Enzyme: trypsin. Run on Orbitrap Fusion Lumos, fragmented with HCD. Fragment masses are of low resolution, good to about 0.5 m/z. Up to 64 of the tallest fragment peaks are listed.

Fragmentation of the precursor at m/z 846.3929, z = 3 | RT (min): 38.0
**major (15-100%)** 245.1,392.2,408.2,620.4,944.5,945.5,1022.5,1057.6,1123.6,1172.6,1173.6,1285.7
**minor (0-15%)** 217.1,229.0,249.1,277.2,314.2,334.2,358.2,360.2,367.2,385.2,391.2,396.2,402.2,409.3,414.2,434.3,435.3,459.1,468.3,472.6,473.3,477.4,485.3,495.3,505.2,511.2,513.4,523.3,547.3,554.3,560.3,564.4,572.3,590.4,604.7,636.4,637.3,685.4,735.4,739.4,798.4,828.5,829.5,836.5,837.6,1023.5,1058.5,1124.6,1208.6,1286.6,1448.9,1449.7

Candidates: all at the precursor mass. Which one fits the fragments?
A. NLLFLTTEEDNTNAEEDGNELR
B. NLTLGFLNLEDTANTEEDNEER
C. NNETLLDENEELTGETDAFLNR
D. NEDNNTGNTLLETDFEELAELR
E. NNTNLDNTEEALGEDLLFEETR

Pick C, NNETLLDENEELTGETDAFLNR. Matching the b and y ions to the spectrum gives 0 for A, 4 for B, 12 for C, 2 for D and 4 for E.

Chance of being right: 99%
Fragment ions:
* 1172.6 = b10
* 1022.5 = y9
* 1123.6 = y10
* 1173.6 = b10 iso1
* 620.4 = y5
* 1023.5 = y9 iso1
* 836.5 = y7
* 735.4 = y6
* 554.3 = b5-18
* 1124.6 = y10 iso1
* 572.3 = b5
* 685.4 = b6
* 459.1 = b4
* 402.2 = y3
* 229.0 = b2
* 358.2 = b3
* 385.2 = y3-17